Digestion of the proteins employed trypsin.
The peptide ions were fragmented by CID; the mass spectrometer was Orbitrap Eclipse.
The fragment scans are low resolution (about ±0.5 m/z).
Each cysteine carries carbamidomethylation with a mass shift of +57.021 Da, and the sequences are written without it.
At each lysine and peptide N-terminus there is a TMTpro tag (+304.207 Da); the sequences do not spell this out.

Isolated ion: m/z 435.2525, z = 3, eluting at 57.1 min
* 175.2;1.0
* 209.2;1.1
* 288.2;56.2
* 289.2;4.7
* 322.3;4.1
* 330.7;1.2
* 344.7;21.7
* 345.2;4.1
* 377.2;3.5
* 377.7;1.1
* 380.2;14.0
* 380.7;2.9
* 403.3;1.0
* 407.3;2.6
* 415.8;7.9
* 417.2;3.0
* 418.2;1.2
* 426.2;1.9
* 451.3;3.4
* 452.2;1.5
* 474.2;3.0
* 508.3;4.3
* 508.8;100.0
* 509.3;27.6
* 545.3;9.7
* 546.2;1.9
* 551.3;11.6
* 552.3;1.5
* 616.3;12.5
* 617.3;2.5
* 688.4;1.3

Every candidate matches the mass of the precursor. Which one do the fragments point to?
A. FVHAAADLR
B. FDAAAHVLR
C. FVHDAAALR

It is A, FVHAAADLR.

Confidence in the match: confident, 99%
Explained peaks: 288.2 -> y(2) | 474.2 -> y(4) | 545.3 -> y(5) | 616.3 -> y(6) | 377.2 -> y(7)²⁺ | 551.3 -> b(2) | 688.4 -> b(3) | 344.7 -> b(3)²⁺ | 380.2 -> b(4)²⁺ | 415.8 -> b(5)²⁺ | 451.3 -> b(6)²⁺ | 508.8 -> b(7)²⁺ | 546.2 -> y(5) M+1 | 552.3 -> b(2) M+1 | 617.3 -> y(6) M+1